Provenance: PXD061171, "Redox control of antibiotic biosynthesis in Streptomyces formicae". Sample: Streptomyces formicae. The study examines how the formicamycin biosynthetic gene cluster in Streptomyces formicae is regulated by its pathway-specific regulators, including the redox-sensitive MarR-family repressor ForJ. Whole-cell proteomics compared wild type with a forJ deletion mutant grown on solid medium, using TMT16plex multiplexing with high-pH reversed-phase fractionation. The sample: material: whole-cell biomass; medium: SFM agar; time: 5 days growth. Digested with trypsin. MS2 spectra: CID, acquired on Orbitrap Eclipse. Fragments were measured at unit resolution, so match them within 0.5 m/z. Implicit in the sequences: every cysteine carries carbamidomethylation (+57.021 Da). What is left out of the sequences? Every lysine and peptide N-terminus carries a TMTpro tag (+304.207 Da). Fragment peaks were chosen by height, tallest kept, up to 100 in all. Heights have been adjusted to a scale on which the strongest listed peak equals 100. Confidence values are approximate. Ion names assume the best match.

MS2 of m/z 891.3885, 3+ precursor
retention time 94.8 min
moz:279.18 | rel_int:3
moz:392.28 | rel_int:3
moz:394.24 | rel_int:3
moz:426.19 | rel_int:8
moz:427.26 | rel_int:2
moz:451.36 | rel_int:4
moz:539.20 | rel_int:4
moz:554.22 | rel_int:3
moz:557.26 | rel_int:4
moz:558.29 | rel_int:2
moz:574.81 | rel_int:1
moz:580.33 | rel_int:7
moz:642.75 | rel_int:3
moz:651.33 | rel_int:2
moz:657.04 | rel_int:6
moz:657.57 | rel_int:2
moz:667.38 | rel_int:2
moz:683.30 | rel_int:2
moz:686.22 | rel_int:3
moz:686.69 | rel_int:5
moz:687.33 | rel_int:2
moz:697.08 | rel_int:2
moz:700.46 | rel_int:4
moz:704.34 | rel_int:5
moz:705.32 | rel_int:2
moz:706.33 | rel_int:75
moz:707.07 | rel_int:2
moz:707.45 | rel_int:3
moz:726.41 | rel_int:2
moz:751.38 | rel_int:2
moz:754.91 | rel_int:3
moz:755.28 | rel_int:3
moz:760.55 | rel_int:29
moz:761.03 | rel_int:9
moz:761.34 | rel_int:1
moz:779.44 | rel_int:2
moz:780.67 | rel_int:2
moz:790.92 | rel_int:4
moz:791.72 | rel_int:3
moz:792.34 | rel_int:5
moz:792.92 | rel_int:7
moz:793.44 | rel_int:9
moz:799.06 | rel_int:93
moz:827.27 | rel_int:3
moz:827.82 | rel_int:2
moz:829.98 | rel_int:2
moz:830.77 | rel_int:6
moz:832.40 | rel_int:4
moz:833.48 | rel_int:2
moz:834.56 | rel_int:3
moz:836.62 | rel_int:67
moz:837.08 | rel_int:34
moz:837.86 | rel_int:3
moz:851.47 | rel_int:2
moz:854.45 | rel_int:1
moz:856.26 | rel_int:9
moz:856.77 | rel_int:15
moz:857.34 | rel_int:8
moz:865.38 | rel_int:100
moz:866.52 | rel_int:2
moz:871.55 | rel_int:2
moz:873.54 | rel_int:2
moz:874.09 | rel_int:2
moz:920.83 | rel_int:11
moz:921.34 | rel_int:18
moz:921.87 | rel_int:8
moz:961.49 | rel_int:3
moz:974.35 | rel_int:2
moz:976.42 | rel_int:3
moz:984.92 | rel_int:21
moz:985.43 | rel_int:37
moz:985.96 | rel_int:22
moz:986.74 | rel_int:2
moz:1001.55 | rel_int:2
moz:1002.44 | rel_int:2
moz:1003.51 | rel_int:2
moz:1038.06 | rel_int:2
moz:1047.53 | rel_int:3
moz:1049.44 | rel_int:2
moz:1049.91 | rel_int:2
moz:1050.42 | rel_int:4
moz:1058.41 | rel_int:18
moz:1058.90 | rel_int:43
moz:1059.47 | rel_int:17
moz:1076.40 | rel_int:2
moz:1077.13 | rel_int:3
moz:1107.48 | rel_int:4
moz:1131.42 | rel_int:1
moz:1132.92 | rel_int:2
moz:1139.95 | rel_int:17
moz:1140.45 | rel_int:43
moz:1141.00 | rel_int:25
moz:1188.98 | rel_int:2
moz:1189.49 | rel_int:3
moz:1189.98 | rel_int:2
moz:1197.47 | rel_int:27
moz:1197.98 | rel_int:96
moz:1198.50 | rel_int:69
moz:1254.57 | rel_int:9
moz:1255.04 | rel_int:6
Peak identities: {"y2": 279.18, "y3": 394.24, "y4": 557.26, "y5": 704.34, "y6": 832.40, "y7": 961.49, "y13++": 836.62, "y16++": 1047.53, "b11++": 856.77, "b12++": 921.34, "b13++": 984.92, "b14++": 1058.90, "b15++": 1140.45, "b16++": 1197.98, "y4-H2O": 539.20, "y4 iso1": 558.29, "y5 iso1": 705.32, "y6 iso1": 833.48}
Candidate: CNFCNFHSPNEEQFYDLF
Match confidence: very likely
Also possible: n/a
Modifications: only the fixed ones | Formula: C114[13C]7H163N27[15N]2O36S2 | Error: +0.2 ppm | Explained intensity: 30% | Bonds covered: 8 of 17 | Protein: Radical SAM domain protein (KY5_6968c, A0A291QKE9) | Protein positions: 68-85 | Observed mass: 2671.144 Da | Stretches of unproven order: C1-N2, F3-N5, F6-E11, L17-F18